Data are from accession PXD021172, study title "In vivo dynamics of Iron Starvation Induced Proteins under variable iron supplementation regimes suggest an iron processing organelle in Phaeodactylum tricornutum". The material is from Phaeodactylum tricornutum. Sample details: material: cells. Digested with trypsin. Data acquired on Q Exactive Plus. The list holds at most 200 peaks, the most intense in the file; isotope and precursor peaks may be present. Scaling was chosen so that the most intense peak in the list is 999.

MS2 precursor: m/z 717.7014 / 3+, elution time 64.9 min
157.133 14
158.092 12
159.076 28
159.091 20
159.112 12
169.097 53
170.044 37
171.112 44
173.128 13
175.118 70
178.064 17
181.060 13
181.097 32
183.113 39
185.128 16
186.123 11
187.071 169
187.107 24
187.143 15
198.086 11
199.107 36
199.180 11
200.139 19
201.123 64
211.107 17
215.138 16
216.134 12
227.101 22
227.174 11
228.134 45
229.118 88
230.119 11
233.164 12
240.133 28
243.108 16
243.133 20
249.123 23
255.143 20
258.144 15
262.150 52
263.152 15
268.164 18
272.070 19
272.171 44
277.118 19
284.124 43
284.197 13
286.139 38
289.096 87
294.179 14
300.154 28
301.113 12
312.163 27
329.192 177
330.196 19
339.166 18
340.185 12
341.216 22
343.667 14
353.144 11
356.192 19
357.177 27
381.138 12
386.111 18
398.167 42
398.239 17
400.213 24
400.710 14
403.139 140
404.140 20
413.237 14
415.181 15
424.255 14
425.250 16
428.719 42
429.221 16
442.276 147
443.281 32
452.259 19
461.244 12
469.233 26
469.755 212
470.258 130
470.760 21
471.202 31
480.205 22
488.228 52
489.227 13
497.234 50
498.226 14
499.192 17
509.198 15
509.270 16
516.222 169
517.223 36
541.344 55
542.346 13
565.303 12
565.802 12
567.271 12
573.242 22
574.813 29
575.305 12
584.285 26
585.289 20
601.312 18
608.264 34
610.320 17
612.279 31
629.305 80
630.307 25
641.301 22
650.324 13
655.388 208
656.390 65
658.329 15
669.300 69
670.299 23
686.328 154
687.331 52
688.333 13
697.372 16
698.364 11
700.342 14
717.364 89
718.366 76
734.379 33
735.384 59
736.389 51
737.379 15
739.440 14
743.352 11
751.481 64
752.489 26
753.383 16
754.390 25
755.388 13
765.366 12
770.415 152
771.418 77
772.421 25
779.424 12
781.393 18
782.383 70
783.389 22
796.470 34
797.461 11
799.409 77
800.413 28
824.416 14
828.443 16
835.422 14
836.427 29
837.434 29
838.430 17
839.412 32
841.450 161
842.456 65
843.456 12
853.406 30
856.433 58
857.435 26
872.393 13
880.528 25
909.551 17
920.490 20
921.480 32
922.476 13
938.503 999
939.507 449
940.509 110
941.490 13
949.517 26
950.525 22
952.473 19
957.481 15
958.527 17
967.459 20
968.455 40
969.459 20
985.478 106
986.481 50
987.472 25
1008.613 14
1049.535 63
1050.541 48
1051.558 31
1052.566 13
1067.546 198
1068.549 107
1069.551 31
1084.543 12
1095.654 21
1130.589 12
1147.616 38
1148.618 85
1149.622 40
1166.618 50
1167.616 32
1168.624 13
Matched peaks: 175.118 y1, 272.171 y2, 329.192 y3, 442.276 y4, 541.344 y5, 655.388 y6, 770.415 y7, 841.450 y8, 938.503 y9, 469.755 y9²⁺, 1067.546 y10, 1166.618 y11, 289.096 b2, 403.139 b3, 516.222 b4, 629.305 b5, 686.328 b6, 799.409 b7, 856.433 b8, 985.478 b9, 1084.543 b10, 158.092 y1-NH3, 255.143 y2-NH3, 312.163 y3-NH3, 425.250 y4-NH3, 753.383 y7-NH3, 920.490 y9-H2O, 921.480 y9-NH3, 461.244 y9-NH3²⁺, 1049.535 y10-H2O, 272.070 b2-NH3, 386.111 b3-NH3, 499.192 b4-NH3, 612.279 b5-NH3, 669.300 b6-NH3, 782.383 b7-NH3, 839.412 b8-NH3, 967.459 b9-H2O, 968.455 b9-NH3, 488.228 a4, 601.312 a5, 658.329 a6, 771.418 a7, 828.443 a8, 957.481 a9, 159.076 internal GE-CO, 169.097 internal PA, 171.112 internal LG, 187.071 internal GE, 199.107 internal EP-CO, 199.180 internal IL-CO, 200.139 internal NI-CO, 201.123 internal EV-CO, 211.107 internal EV-H2O, 227.101 internal EP, 227.174 internal IL, 228.134 internal NI, 229.118 internal EV, 243.108 internal QN, 268.164 internal LGP, 284.124 internal PAD, 284.197 internal ILG, 286.139 internal GEV, 300.154 internal LGE, 301.113 internal ADN, 341.216 internal NIL, 356.192 internal QNI, 357.177 internal GLGE, 398.167 internal PADN, 398.239 internal NILG, 415.181 internal GEVE, 497.234 internal PADNV, 610.320 internal PADNVL, 230.119 internal EV iso1, 330.196 y3 iso1, 404.140 b3 iso1, 443.281 y4 iso1, 470.258 y9²⁺ iso1, 470.760 y9²⁺ iso2, 489.227 a4 iso1, 517.223 b4 iso1, 542.346 y5 iso1, 630.307 b5 iso1, 656.390 y6 iso1, 670.299 b6-NH3 iso1, 687.331 b6 iso1, 688.333 b6 iso2, 772.421 a7 iso1, 783.389 b7-NH3 iso1, 800.413 b7 iso1, 842.456 y8 iso1, 843.456 y8 iso2, 857.435 b8 iso1, 922.476 y9-NH3 iso1, 939.507 y9 iso1, 940.509 y9 iso2, 969.459 b9-NH3 iso1, 986.481 b9 iso1, 1050.541 y10-H2O iso1, 1068.549 y10 iso1, 1069.551 y10 iso2, 1167.616 y11 iso1, 1168.624 y11 iso2
Candidate sequences: {"C(cam)QNILGLGEVEPADNVLGPR": "99%"}
Mass error: +1.6 ppm | Explained intensity: 75% | Protein: fructose-bisphosphate aldolase (FbaC2, Q84X64) | Organism: Phaeodactylum tricornutum | Observed mass: 2150.082 Da